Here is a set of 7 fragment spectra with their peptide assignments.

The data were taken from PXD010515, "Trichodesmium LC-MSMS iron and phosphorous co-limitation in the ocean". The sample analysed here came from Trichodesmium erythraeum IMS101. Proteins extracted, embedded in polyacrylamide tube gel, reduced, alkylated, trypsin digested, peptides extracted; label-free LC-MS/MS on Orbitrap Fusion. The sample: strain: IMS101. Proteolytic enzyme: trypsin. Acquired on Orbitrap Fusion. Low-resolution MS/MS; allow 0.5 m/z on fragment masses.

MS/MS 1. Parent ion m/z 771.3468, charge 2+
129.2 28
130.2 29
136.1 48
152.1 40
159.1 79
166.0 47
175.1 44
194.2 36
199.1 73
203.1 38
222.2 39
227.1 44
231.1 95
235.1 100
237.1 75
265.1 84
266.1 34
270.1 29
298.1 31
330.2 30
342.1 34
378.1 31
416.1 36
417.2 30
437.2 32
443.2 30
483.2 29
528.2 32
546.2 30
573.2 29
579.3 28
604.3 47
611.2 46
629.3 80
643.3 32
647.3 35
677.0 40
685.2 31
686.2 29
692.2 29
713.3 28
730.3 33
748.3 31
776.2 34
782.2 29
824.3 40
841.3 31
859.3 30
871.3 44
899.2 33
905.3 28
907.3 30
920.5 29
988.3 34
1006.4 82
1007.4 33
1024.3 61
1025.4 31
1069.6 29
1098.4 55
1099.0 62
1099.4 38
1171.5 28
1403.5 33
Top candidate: TEADETTEEISAVF (0.99)
PTMs: none
Precursor error: +0.6 ppm
Intensity explained: 23%
Bonds covered: 7 of 13
Assignments:
129.2 28 ?
130.2 29 ?
136.1 48 ?
152.1 40 ?
159.1 79 ?
166.0 47 y1
175.1 44 ?
194.2 36 ?
199.1 73 ?
203.1 38 a2
222.2 39 ?
227.1 44 ?
231.1 95 b2
235.1 100 ?
237.1 75 ?
265.1 84 y2
266.1 34 ?
270.1 29 ?
298.1 31 ?
330.2 30 ?
342.1 34 ?
378.1 31 ?
416.1 36 ?
417.2 30 ?
437.2 32 ?
443.2 30 ?
483.2 29 ?
528.2 32 b5-H2O
546.2 30 b5
573.2 29 ?
579.3 28 ?
604.3 47 ?
611.2 46 ?
629.3 80 b6-H2O
643.3 32 ?
647.3 35 b6
677.0 40 ?
685.2 31 ?
686.2 29 ?
692.2 29 ?
713.3 28 ?
730.3 33 ?
748.3 31 b7
776.2 34 ?
782.2 29 ?
824.3 40 ?
841.3 31 ?
859.3 30 b8-H2O
871.3 44 ?
899.2 33 ?
905.3 28 ?
907.3 30 ?
920.5 29 ?
988.3 34 ?
1006.4 82 b9
1007.4 33 b9 isotope
1024.3 61 ?
1025.4 31 ?
1069.6 29 ?
1098.4 55 ?
1099.0 62 ?
1099.4 38 ?
1171.5 28 ?
1403.5 33 ?

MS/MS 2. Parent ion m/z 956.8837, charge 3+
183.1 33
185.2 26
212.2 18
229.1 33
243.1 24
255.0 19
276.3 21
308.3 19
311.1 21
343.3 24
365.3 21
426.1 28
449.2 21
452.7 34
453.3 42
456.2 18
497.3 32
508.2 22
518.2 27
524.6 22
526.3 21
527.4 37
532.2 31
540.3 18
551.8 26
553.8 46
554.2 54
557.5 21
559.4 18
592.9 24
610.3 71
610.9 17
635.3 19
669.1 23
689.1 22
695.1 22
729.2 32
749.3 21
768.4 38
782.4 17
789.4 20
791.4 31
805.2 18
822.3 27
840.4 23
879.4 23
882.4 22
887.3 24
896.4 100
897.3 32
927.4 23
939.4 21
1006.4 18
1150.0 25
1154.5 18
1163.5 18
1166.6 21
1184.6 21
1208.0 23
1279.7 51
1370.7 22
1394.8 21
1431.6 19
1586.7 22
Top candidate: FPAPLAGQNPILAAIDIGTNSLHLVVVK (0.90)
PTMs: none
Precursor error: +0.7 ppm
Intensity explained: 33%
Bonds covered: 10 of 27
Assignments:
183.1 33 ?
185.2 26 ?
212.2 18 ?
229.1 33 y2-NH3
243.1 24 ?
255.0 19 ?
276.3 21 ?
308.3 19 ?
311.1 21 ?
343.3 24 ?
365.3 21 ?
426.1 28 ?
449.2 21 ?
452.7 34 ?
453.3 42 ?
456.2 18 ?
497.3 32 ?
508.2 22 b5-H2O
518.2 27 ?
524.6 22 ?
526.3 21 b5
527.4 37 y15+++
532.2 31 ?
540.3 18 ?
551.8 26 ?
553.8 46 b11++
554.2 54 ?
557.5 21 y5
559.4 18 ?
592.9 24 ?
610.3 71 b12++
610.9 17 ?
635.3 19 ?
669.1 23 ?
689.1 22 ?
695.1 22 ?
729.2 32 b15-H2O++
749.3 21 ?
768.4 38 ?
782.4 17 b8
789.4 20 ?
791.4 31 ?
805.2 18 ?
822.3 27 ?
840.4 23 ?
879.4 23 b9-NH3
882.4 22 y17++
887.3 24 ?
896.4 100 b9
897.3 32 b9 isotope
927.4 23 ?
939.4 21 ?
1006.4 18 ?
1150.0 25 ?
1154.5 18 ?
1163.5 18 ?
1166.6 21 y11
1184.6 21 ?
1208.0 23 ?
1279.7 51 y12
1370.7 22 ?
1394.8 21 y13
1431.6 19 ?
1586.7 22 ?

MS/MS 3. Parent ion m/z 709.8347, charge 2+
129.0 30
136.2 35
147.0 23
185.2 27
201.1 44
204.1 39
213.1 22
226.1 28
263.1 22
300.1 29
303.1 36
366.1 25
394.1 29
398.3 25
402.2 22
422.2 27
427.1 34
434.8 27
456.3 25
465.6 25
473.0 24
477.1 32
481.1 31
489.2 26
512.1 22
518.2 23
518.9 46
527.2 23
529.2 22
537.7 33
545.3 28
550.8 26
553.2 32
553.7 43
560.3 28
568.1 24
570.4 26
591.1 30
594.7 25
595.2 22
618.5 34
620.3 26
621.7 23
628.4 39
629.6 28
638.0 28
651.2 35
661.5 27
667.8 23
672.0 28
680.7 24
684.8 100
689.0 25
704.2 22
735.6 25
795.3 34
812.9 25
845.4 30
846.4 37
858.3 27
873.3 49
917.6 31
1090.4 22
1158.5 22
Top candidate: YPTEEMHIDVGK (0.90)
PTMs: none
Precursor error: +0.1 ppm
Intensity explained: 12%
Bonds covered: 7 of 11
Assignments:
129.0 30 y1-H2O
136.2 35 ?
147.0 23 y1
185.2 27 ?
201.1 44 ?
204.1 39 y2
213.1 22 ?
226.1 28 ?
263.1 22 ?
300.1 29 ?
303.1 36 y3
366.1 25 ?
394.1 29 ?
398.3 25 ?
402.2 22 ?
422.2 27 ?
427.1 34 ?
434.8 27 ?
456.3 25 ?
465.6 25 ?
473.0 24 ?
477.1 32 ?
481.1 31 ?
489.2 26 ?
512.1 22 ?
518.2 23 ?
518.9 46 ?
527.2 23 ?
529.2 22 y9++
537.7 33 ?
545.3 28 ?
550.8 26 ?
553.2 32 ?
553.7 43 ?
560.3 28 ?
568.1 24 ?
570.4 26 ?
591.1 30 ?
594.7 25 ?
595.2 22 ?
618.5 34 ?
620.3 26 b5
621.7 23 ?
628.4 39 y11++
629.6 28 ?
638.0 28 ?
651.2 35 ?
661.5 27 ?
667.8 23 ?
672.0 28 ?
680.7 24 ?
684.8 100 ?
689.0 25 ?
704.2 22 ?
735.6 25 ?
795.3 34 ?
812.9 25 ?
845.4 30 ?
846.4 37 ?
858.3 27 ?
873.3 49 ?
917.6 31 ?
1090.4 22 ?
1158.5 22 y10

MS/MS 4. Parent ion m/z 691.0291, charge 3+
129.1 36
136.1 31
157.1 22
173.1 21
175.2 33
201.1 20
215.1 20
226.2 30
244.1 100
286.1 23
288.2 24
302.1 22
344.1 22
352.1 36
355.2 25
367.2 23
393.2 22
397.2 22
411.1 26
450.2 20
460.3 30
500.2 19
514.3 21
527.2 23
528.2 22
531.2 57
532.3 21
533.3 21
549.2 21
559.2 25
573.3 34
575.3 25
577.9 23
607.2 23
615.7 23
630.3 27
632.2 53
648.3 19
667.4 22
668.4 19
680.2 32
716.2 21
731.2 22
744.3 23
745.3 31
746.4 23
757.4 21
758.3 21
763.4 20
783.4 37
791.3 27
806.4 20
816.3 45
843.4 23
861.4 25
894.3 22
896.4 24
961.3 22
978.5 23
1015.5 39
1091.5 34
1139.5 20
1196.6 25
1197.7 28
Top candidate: M[+15.9949]GFLC[+57.0215]IHGPLLATLSAEPK (0.90)
PTMs: oxidation on M1 and carbamidomethylation on C5
Precursor error: +0.6 ppm
Intensity explained: 27%
Bonds covered: 8 of 18
Assignments:
129.1 36 y1-H2O
136.1 31 ?
157.1 22 ?
173.1 21 ?
175.2 33 ?
201.1 20 ?
215.1 20 ?
226.2 30 y2-H2O
244.1 100 y2
286.1 23 ?
288.2 24 ?
302.1 22 ?
344.1 22 ?
352.1 36 b3
355.2 25 y3-H2O
367.2 23 ?
393.2 22 ?
397.2 22 ?
411.1 26 ?
450.2 20 ?
460.3 30 ?
500.2 19 ?
514.3 21 ?
527.2 23 ?
528.2 22 ?
531.2 57 y5
532.3 21 y5 isotope
533.3 21 ?
549.2 21 ?
559.2 25 ?
573.3 34 ?
575.3 25 ?
577.9 23 ?
607.2 23 b5-H2O
615.7 23 ?
630.3 27 ?
632.2 53 ?
648.3 19 ?
667.4 22 y13++
668.4 19 ?
680.2 32 ?
716.2 21 ?
731.2 22 ?
744.3 23 ?
745.3 31 y7
746.4 23 ?
757.4 21 ?
758.3 21 ?
763.4 20 ?
783.4 37 ?
791.3 27 ?
806.4 20 ?
816.3 45 y8
843.4 23 ?
861.4 25 ?
894.3 22 ?
896.4 24 ?
961.3 22 ?
978.5 23 ?
1015.5 39 ?
1091.5 34 ?
1139.5 20 y11
1196.6 25 y12
1197.7 28 ?

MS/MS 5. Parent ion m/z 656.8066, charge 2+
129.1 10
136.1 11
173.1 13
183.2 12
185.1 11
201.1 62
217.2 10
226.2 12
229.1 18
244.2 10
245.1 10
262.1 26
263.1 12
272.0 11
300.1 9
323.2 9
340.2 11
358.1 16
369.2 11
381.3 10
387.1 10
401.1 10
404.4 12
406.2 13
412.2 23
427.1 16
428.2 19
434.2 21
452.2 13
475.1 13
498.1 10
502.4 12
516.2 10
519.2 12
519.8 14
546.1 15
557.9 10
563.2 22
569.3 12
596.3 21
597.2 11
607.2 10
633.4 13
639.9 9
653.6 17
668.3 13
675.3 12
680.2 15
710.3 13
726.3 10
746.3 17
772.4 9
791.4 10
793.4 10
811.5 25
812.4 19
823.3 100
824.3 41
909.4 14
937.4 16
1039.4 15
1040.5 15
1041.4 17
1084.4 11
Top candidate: EVFNPYEESAK (0.99)
PTMs: none
Precursor error: +0.3 ppm
Intensity explained: 35%
Bonds covered: 6 of 10
Assignments:
129.1 10 y1-H2O
136.1 11 imm(Y)
173.1 13 ?
183.2 12 ?
185.1 11 ?
201.1 62 a2
217.2 10 ?
226.2 12 ?
229.1 18 b2
244.2 10 ?
245.1 10 ?
262.1 26 ?
263.1 12 ?
272.0 11 ?
300.1 9 ?
323.2 9 ?
340.2 11 ?
358.1 16 b3-H2O
369.2 11 ?
381.3 10 ?
387.1 10 ?
401.1 10 ?
404.4 12 ?
406.2 13 ?
412.2 23 y7++
427.1 16 ?
428.2 19 ?
434.2 21 y4
452.2 13 ?
475.1 13 ?
498.1 10 ?
502.4 12 ?
516.2 10 ?
519.2 12 ?
519.8 14 ?
546.1 15 ?
557.9 10 ?
563.2 22 y5
569.3 12 ?
596.3 21 ?
597.2 11 ?
607.2 10 ?
633.4 13 ?
639.9 9 ?
653.6 17 ?
668.3 13 ?
675.3 12 ?
680.2 15 ?
710.3 13 ?
726.3 10 y6
746.3 17 ?
772.4 9 ?
791.4 10 ?
793.4 10 ?
811.5 25 ?
812.4 19 ?
823.3 100 y7
824.3 41 y7 isotope
909.4 14 ?
937.4 16 y8
1039.4 15 ?
1040.5 15 ?
1041.4 17 ?
1084.4 11 y9

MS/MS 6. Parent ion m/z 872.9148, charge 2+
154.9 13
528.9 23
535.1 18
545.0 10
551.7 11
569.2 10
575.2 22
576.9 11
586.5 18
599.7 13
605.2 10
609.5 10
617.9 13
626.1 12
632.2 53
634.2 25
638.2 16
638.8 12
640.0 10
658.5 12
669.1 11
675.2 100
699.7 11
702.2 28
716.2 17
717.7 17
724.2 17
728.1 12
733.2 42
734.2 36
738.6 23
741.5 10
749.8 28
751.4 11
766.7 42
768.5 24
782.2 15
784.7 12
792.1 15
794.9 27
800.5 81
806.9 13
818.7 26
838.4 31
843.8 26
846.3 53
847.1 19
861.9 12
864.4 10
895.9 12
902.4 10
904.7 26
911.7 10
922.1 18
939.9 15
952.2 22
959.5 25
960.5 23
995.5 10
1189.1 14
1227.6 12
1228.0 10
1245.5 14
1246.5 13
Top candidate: LNGNTGNDILTGGGGNDR (0.90)
PTMs: none
Precursor error: +0.8 ppm
Intensity explained: 20%
Bonds covered: 7 of 17
Assignments:
154.9 13 ?
528.9 23 ?
535.1 18 ?
545.0 10 ?
551.7 11 ?
569.2 10 ?
575.2 22 y6
576.9 11 ?
586.5 18 ?
599.7 13 ?
605.2 10 ?
609.5 10 ?
617.9 13 ?
626.1 12 ?
632.2 53 y7
634.2 25 ?
638.2 16 ?
638.8 12 ?
640.0 10 ?
658.5 12 ?
669.1 11 ?
675.2 100 ?
699.7 11 ?
702.2 28 ?
716.2 17 y8-NH3
717.7 17 ?
724.2 17 ?
728.1 12 ?
733.2 42 y8
734.2 36 ?
738.6 23 ?
741.5 10 ?
749.8 28 ?
751.4 11 ?
766.7 42 ?
768.5 24 ?
782.2 15 ?
784.7 12 ?
792.1 15 ?
794.9 27 ?
800.5 81 ?
806.9 13 ?
818.7 26 ?
838.4 31 ?
843.8 26 ?
846.3 53 y9
847.1 19 ?
861.9 12 ?
864.4 10 ?
895.9 12 ?
902.4 10 ?
904.7 26 ?
911.7 10 ?
922.1 18 ?
939.9 15 ?
952.2 22 ?
959.5 25 y10
960.5 23 ?
995.5 10 b10-NH3
1189.1 14 ?
1227.6 12 b13
1228.0 10 ?
1245.5 14 y13
1246.5 13 y13 isotope

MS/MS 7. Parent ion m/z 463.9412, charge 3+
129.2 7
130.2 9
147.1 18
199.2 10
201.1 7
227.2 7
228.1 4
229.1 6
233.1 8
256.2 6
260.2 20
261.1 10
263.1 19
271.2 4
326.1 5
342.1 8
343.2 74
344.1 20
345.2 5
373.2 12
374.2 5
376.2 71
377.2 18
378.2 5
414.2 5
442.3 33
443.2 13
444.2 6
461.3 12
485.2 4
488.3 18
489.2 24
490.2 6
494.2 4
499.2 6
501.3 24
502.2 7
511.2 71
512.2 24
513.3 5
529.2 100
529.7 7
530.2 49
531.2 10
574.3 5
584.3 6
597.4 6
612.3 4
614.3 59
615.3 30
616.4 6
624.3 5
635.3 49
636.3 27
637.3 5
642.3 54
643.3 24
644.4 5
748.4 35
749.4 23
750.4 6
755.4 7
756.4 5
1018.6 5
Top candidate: RADVSILFDLIK (0.99)
PTMs: none
Precursor error: -0.7 ppm
Intensity explained: 49%
Bonds covered: 9 of 11
Assignments:
129.2 7 ?
130.2 9 ?
147.1 18 y1
199.2 10 ?
201.1 7 ?
227.2 7 ?
228.1 4 ?
229.1 6 ?
233.1 8 ?
256.2 6 ?
260.2 20 y2
261.1 10 ?
263.1 19 ?
271.2 4 ?
326.1 5 b3-NH3
342.1 8 ?
343.2 74 b3
344.1 20 ?
345.2 5 ?
373.2 12 y3
374.2 5 ?
376.2 71 ?
377.2 18 ?
378.2 5 ?
414.2 5 ?
442.3 33 b4
443.2 13 b4 isotope
444.2 6 ?
461.3 12 ?
485.2 4 ?
488.3 18 y4
489.2 24 ?
490.2 6 ?
494.2 4 ?
499.2 6 ?
501.3 24 ?
502.2 7 ?
511.2 71 b5-H2O
512.2 24 ?
513.3 5 ?
529.2 100 b5
529.7 7 ?
530.2 49 ?
531.2 10 ?
574.3 5 ?
584.3 6 ?
597.4 6 ?
612.3 4 ?
614.3 59 ?
615.3 30 ?
616.4 6 ?
624.3 5 b6-H2O
635.3 49 y5
636.3 27 y5 isotope
637.3 5 ?
642.3 54 b6
643.3 24 b6 isotope
644.4 5 ?
748.4 35 y6
749.4 23 ?
750.4 6 ?
755.4 7 b7
756.4 5 ?
1018.6 5 ?